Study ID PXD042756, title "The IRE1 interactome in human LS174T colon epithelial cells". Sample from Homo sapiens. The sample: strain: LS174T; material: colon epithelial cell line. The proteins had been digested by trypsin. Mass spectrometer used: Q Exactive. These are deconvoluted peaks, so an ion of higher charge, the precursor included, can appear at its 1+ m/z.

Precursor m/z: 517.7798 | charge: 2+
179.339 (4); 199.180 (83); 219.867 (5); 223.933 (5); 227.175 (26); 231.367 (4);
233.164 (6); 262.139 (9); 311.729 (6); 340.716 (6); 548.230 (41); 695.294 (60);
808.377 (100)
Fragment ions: y7 808.377, a2 199.180, y6 695.294, y5 548.230, b2 227.175, y2 262.139
ID: LILFGNDDK [near certain]
Molecular formula: C47H75N11O15 | Calculated mass: 1033.5444 Da | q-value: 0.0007 | Organism: Homo sapiens | Neutral mass: 1033.545 Da | Order not fixed by the main ion series: G5-D7, D8-K9